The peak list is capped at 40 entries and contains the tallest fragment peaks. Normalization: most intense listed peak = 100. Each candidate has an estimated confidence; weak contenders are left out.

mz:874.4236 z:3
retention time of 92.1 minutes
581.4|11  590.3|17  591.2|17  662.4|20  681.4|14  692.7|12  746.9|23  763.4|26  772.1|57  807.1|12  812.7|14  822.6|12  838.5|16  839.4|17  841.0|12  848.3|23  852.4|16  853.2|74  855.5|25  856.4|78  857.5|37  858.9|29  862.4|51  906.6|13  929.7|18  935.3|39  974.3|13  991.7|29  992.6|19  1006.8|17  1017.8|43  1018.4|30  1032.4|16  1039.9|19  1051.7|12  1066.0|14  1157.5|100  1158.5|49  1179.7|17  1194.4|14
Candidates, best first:
1. VTYMEEERNFTTEQ[+0.9840]VTAMLLSK | 55%
2. VTYMEEERN[+0.9840]FTTEQVTAMLLSK | 20%
3. VTYMEEER[+0.9840]NFTTEQVTAMLLSK | 5%
Protein match: Heat shock 70 kDa protein 4 (Hspa4, Q61316) | Residues: 103-124 | Species: Mus musculus
Ion assignments, taking the likeliest candidate: 591.2 = y5, 662.4 = y6, 763.4 = y7, 862.4 = y8, 935.3 = y16 2+, 991.7 = y9, 992.6 = y9 13C, 1194.4 = b20 2+

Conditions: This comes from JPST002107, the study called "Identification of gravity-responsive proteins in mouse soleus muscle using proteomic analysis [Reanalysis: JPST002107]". Sample origin: Mus musculus. Peptides were generated by digestion with trypsin. Acquisition details: instrument LTQ Orbitrap Elite, fragmentation CID. Expect fragment mass errors of up to 0.5 m/z.